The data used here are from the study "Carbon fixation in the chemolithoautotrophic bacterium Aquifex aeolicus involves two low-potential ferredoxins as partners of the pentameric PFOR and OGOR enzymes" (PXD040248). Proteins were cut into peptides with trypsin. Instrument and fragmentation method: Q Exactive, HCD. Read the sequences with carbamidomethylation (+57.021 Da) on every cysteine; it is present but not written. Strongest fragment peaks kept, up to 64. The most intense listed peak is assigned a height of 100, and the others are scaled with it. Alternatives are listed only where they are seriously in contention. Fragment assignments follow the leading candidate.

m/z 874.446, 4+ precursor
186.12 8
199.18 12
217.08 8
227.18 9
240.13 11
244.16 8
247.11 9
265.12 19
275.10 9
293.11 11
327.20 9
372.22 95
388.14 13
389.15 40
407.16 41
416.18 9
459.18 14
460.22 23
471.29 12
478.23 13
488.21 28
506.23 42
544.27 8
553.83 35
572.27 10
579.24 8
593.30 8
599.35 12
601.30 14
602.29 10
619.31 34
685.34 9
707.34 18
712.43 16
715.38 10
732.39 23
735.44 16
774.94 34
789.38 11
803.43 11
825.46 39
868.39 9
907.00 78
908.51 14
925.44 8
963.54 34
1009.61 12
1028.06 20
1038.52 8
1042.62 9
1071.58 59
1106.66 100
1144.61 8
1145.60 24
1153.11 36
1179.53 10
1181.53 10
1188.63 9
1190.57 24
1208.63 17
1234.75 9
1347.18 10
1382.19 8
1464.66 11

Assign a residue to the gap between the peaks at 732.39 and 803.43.
The spacing of 71.04 matches alanine (A), whose residue mass is 71.04.

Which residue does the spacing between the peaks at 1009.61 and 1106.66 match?
Difference 97.05, in line with proline (P) (residue mass 97.05).

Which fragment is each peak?
199.18 = internal II-CO | 217.08 = internal SE | 227.18 = internal II | 265.12 = a2 | 275.10 = b2-H2O | 293.11 = b2 | 327.20 = internal NVI | 372.22 = y4 | 388.14 = internal ASDN | 389.15 = b3-H2O | 407.16 = b3 | 416.18 = internal TGQE | 471.29 = y5 | 478.23 = a4 | 488.21 = b4-H2O | 506.23 = b4 | 553.83 = y11^2 | 599.35 = y6 | 601.30 = b5-H2O | 602.29 = b5-NH3 | 619.31 = b5 | 712.43 = y7 | 732.39 = b6 | 774.94 = y15^2 | 803.43 = b7 | 825.46 = y16^2 | 907.00 = y17^2 | 963.54 = y18^2 | 1009.61 = y10 | 1028.06 = y19^2 | 1071.58 = y20^2 | 1106.66 = y11 | 1153.11 = y21^2 | 1188.63 = y22^2 | 1190.57 = b11 | 1234.75 = y12 | 1382.19 = y26^2

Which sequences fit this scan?
EYNVIIASDNAYSEIYTGQEKPPSILQVPGAK (firm, 99%)

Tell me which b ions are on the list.
b2, b3, b4, b5, b6, b7 and b11.

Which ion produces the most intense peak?
The peak at m/z 1106.66 is the ion y11, which here means the last 11 residues (PPSILQVPGAK), charge 1+.

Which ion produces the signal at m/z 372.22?
The ion at m/z 372.22 is y4, corresponding to the last 4 residues (PGAK), charge 1+.